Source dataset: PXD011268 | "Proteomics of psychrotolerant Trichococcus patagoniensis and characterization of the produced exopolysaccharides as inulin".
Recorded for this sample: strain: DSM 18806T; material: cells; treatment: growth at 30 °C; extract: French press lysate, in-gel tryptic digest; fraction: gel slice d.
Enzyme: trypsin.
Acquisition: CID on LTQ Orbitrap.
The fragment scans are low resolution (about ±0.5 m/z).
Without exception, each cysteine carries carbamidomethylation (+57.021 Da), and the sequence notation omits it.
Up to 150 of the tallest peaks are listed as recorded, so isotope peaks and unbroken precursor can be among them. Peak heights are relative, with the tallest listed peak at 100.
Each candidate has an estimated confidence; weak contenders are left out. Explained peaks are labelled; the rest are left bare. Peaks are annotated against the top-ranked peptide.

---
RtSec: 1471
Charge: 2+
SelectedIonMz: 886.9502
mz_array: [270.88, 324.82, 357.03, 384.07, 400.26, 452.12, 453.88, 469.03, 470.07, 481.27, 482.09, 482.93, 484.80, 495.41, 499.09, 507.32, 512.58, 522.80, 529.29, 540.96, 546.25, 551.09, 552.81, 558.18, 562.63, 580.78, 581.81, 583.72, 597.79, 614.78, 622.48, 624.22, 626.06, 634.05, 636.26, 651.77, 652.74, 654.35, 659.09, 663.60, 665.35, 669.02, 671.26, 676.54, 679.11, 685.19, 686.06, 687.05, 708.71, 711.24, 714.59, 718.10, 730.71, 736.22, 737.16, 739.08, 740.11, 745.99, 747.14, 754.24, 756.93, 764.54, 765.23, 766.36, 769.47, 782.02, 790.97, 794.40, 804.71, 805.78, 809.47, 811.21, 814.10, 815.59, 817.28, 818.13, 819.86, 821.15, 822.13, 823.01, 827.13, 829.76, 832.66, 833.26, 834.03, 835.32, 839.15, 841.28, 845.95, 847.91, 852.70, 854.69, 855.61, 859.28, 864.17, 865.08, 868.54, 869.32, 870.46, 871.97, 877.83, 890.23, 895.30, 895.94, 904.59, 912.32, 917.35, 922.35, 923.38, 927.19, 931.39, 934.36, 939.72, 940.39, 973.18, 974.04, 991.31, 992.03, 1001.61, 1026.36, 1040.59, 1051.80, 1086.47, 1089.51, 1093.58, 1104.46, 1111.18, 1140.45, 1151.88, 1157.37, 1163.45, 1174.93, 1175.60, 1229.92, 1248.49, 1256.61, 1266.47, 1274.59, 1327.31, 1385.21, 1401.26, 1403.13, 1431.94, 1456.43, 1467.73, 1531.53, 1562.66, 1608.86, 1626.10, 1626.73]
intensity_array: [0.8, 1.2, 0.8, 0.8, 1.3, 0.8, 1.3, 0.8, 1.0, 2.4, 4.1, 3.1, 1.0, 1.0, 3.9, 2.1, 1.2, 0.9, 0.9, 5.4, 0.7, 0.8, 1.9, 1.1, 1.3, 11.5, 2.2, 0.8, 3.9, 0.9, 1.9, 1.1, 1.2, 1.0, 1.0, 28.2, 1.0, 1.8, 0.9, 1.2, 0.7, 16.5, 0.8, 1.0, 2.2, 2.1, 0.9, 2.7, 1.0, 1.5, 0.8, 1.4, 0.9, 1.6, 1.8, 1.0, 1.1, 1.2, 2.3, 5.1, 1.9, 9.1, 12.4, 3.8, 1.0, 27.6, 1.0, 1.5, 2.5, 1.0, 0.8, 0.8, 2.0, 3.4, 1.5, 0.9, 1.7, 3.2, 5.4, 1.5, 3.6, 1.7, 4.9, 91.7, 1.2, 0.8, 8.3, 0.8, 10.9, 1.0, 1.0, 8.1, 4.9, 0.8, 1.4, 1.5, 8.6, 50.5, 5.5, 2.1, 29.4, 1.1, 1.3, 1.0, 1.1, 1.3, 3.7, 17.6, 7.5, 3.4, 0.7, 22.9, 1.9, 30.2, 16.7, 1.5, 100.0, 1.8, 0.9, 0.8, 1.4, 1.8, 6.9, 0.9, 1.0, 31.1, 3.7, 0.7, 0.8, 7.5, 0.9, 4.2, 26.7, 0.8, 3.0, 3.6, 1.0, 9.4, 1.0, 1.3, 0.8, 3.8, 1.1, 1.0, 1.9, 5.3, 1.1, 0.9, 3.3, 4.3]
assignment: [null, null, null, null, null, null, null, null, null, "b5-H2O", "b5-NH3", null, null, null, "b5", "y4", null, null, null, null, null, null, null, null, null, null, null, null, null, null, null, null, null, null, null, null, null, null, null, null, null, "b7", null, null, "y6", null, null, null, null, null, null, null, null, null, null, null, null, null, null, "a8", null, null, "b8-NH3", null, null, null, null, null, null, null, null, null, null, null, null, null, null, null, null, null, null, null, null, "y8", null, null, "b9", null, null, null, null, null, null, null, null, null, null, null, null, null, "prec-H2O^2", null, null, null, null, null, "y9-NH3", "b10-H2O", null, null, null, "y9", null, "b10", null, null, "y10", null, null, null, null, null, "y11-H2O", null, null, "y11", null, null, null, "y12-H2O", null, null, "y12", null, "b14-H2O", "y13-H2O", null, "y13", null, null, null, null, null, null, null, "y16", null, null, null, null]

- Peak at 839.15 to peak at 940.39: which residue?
  The two peaks differ by 101.24; this matches threonine (T), residue mass 101.05.

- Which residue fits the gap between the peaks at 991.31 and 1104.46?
  Subtraction gives 113.15, which matches the residue mass of leucine or isoleucine (L/I) (113.08).

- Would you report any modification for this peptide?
  Yes: oxidation on M15.

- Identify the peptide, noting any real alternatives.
  QIGAEVAIGTPGGDM(+15.99)NVK
Chance of being right: 99%

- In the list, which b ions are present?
  b5, b7, b9 and b10.

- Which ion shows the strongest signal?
  m/z 991.31 is assigned as y10, that is, the last 10 residues (GTPGGDMNVK), charge 1+.

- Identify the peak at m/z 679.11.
  Peak at m/z 679.11, assigned y6: the last 6 residues (GDMNVK), charge 1+.

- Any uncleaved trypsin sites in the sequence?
  The peptide contains none.